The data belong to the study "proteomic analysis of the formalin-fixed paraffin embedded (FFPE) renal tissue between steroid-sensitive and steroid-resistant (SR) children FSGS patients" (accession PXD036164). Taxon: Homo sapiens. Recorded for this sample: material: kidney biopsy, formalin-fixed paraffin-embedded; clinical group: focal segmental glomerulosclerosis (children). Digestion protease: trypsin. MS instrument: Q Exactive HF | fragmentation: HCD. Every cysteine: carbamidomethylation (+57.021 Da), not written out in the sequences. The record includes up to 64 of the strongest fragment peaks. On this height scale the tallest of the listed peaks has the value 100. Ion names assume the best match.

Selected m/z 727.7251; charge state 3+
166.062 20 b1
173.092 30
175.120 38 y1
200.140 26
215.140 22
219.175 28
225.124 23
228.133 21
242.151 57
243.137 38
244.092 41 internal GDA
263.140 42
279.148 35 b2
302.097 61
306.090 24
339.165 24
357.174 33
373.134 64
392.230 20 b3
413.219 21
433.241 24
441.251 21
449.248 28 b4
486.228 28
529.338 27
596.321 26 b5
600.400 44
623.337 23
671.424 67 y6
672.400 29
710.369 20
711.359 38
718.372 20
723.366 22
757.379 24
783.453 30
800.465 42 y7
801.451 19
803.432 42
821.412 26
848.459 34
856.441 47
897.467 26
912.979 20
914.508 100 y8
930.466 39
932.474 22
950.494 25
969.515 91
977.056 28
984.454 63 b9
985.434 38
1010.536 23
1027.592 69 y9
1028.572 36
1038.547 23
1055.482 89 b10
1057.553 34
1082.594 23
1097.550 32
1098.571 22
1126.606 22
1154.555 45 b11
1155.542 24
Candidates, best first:
  [+27.9949]-HILGFDTGDAVLNEAAQILR - 85%
PTMs: formylation on the N-terminus; Chemical formula: C96H153N27O31; Calculated mass: 2180.1226 Da; Mass error: +14.1 ppm; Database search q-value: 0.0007; Protein match: RNA transcription, translation and transport factor protein (RTRAF, Q9Y224); Residues: 186-205; Neutral mass: 2180.153 Da; Order taken from the database: D6-D9, A15-L19